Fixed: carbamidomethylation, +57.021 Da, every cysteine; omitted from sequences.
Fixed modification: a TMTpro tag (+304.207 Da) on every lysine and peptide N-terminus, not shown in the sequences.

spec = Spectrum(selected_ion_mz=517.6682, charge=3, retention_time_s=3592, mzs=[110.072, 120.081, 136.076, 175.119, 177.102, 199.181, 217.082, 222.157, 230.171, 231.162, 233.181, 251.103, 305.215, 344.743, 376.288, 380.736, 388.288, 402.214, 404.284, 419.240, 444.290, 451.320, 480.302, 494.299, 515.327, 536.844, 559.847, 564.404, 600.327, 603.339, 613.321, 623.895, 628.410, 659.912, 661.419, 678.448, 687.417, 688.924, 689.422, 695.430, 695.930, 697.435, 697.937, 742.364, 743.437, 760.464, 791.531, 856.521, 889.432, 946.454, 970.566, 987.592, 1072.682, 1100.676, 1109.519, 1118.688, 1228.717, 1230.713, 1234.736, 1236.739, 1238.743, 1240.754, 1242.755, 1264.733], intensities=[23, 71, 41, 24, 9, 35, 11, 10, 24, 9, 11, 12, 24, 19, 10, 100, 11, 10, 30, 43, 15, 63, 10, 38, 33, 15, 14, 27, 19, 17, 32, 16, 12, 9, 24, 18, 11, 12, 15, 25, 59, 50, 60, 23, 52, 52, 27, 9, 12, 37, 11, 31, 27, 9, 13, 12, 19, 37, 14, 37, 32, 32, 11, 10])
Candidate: RALDLNLK - high, 99%
Mods: only the fixed ones; Molecular formula: C57[13C]14H125N15[15N]4O18; Protein's organism: Homo sapiens; Neutral mass: 1549.983 Da
Peaks accounted for: 231.16 = b1(2+); 305.22 = whole tag; 380.74 = b4(2+); 451.32 = y1; 494.30 = b6(2+); 515.33 = b2-NH3; 564.40 = y2; 628.41 = b3-NH3; 661.42 = y3-NH3; 678.45 = y3; 743.44 = b4-NH3; 760.46 = b4; 791.53 = y4; 856.52 = b5-NH3; 970.57 = b6-NH3; 987.59 = b6; 1072.68 = a7; 1100.68 = b7

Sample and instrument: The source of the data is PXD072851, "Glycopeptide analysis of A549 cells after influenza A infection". Experimental condition: organism: Homo sapiens; influenza A virus; strain: A549; material: cells; fraction: F14. Digest: trypsin. Peptide fragmentation: HCD.